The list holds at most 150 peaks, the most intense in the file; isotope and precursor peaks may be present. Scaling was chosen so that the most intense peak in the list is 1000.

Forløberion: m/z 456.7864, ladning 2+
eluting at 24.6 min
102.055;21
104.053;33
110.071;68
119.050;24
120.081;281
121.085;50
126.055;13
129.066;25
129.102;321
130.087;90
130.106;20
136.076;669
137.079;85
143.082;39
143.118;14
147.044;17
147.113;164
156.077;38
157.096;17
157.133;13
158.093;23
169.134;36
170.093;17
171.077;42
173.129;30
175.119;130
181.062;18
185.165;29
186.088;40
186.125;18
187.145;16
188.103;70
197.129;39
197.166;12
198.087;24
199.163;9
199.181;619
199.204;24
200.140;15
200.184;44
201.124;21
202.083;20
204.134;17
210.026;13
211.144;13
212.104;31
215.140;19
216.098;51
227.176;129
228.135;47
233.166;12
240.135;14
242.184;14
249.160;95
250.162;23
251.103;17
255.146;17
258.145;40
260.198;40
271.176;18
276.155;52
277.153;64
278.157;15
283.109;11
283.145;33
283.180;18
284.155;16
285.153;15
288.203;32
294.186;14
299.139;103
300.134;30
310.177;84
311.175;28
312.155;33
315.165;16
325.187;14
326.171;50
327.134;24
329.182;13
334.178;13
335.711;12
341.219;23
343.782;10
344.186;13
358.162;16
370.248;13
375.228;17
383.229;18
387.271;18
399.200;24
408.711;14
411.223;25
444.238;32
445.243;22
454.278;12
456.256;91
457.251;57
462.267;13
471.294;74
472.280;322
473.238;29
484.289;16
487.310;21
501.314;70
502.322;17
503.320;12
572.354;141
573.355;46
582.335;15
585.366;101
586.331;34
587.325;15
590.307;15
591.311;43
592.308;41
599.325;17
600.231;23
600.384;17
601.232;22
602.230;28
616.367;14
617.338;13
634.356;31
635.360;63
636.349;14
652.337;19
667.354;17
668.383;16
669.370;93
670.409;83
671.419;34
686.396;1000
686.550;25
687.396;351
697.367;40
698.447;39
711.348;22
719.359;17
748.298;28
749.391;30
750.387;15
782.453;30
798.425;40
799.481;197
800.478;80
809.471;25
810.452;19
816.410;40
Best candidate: IINANVLR (prob. 0.99)
PTMs: none
Formula: C40H73N13O11
Matched intensity: 36%
Backbone bonds with an ion: 7 of 7
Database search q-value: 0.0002
Observed mass: 911.558 Da
Ions assigned:
| m/z | ion |
|---|---|
| 158.093 | y1-NH3+ |
| 175.119 | y1+ |
| 199.181 | a2+ |
| 200.184 | a2+ 13C |
| 227.176 | b2+ |
| 271.176 | y2-NH3+ |
| 288.203 | y2+ |
| 341.219 | b3+ |
| 370.248 | y3-NH3+ |
| 387.271 | y3+ |
| 399.200 | internal NANV |
| 484.289 | y4-NH3+ |
| 501.314 | y4+ |
| 502.322 | y4+ 13C |
| 572.354 | y5+ |
| 573.355 | y5+ 13C |
| 669.370 | y6-NH3+ |
| 686.396 | y6+ |
| 687.396 | y6+ 13C |
| 782.453 | y7-NH3+ |
| 799.481 | y7+ |
| 800.478 | y7+ 13C |

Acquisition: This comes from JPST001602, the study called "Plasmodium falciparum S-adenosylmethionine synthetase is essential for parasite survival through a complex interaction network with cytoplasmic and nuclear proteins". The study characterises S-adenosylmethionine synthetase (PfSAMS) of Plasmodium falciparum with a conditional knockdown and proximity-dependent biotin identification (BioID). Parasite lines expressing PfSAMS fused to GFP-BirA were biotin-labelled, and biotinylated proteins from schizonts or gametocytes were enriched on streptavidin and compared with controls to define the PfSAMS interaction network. Proteins were proteolysed with trypsin. The peptide ions were fragmented by HCD.